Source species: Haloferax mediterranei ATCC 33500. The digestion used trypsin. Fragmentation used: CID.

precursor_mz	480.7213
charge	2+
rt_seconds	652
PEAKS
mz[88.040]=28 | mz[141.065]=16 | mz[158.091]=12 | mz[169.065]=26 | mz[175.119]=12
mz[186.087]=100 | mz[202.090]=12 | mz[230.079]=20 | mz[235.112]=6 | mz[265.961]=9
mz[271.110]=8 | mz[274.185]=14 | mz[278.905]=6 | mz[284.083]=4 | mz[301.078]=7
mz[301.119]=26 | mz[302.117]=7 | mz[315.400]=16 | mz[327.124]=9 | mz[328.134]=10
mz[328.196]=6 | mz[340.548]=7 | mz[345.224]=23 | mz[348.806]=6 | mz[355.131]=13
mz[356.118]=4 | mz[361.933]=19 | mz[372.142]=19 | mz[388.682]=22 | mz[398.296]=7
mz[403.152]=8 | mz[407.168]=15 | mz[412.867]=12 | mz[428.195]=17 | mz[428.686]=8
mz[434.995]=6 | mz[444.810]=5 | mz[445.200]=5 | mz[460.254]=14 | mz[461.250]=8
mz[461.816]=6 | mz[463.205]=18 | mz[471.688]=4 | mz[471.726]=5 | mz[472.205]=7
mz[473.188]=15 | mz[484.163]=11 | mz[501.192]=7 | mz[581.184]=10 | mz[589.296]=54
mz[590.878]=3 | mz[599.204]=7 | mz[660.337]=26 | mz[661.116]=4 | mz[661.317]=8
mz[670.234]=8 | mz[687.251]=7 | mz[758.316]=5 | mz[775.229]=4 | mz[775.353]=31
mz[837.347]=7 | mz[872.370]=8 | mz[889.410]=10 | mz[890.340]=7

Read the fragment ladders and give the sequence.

The precursor, m/z 480.7213 with charge state 2+, has neutral mass 959.428 Da.

y series, C-terminal end first, starting from the mass of water plus a proton (19.018):
y1 175.119: +156.101 = R
y2 274.185: +99.066 = V
y3 345.224: +71.039 = A
y4 460.254: +115.030 = D
y5 589.296: +129.042 = E
y6 660.337: +71.041 = A
y7 775.353: +115.016 = D
y8 889.410: +114.057 = N
Step from the final y ion to the whole peptide (MH+): 71.03 = A

b-ion series, N-terminus onward, starting at 1.007 (a proton):
b2 186.087: +185.080 = a gap that could be A + N, or G + Q
b3 301.119: +115.032 = D
b5 501.192: +200.073 = a gap that could be A + E
b7 687.251: +186.059 = a gap that could be A + D, or E + G
From the final b ion to the whole peptide (MH+ minus water): 255.17 = a gap that could be R + V

The matching peptide is ANDAEDAVR; 959.431 Da is its calculated mass.

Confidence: near certain
Fragment matches: y1 = 175.119, y2 = 274.185, y3 = 345.224, y4 = 460.254, y5 = 589.296, y6 = 660.337, y7 = 775.353, y8 = 889.410, y8^2 = 445.200, b2 = 186.087, b3 = 301.119, b5 = 501.192, b7 = 687.251, y3-NH3 = 328.196, y8-NH3 = 872.370, b3-NH3 = 284.083, b4-NH3 = 355.131, b5-NH3 = 484.163, b6-NH3 = 599.204, b7-NH3 = 670.234, a2 = 158.091, prec-H2O^2 = 471.726, prec-NH3^2 = 472.205, internal-ND = 230.079, immonium D = 88.040